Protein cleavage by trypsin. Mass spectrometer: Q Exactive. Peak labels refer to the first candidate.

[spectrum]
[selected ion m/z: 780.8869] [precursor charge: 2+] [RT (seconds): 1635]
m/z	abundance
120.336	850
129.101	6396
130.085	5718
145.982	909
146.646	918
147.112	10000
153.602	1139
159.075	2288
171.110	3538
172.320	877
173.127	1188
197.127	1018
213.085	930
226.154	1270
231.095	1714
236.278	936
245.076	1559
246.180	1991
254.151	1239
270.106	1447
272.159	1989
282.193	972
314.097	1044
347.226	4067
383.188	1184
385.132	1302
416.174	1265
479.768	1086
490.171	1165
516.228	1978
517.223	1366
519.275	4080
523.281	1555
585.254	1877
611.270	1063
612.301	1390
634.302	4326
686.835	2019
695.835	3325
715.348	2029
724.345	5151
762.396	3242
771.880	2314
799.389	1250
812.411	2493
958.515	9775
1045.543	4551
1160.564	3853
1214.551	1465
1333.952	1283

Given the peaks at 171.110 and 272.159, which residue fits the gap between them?
A difference of 101.049 is observed; it matches threonine (T), residue mass 101.048.

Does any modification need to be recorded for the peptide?
No modification to report.

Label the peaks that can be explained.
y1-18	129.101
y1-17	130.085
y1	147.112
int. GT	159.075
b2	171.110
int. PV	197.127
int. TE-18	213.085
int. TE	231.095
int. ED	245.076
y2	246.180
b3-18	254.151
b3	272.159
y3	347.226
b4-18	383.188
int. KDGD	416.174
b5	516.228
y5	519.275
y10^2	523.281
b6-18	585.254
y6	634.302
y13-18^2	686.835
y13^2	695.835
y14-18^2	715.348
y14^2	724.345
y7	762.396
parent-18^2	771.880
y9	958.515
y10	1045.543
y11	1160.564
b12	1214.551

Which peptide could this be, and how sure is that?
IGTEDSPVKDGDTVK
Chance of being right: 0.99

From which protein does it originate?
MoaD/ThiS family protein (NITMOv2_1868, A0A0K2GBG1), residues 61 to 75.

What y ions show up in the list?
y1, y2, y3, y5, y6, y7, y9, y10, y11, y13 and y14.

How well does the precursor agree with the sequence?
With a calculated m/z of 780.8912, the error comes to -5.5 ppm.

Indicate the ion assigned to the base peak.
The peak at m/z 147.112 comes from y1, that is, the last residue (K), charge 1+.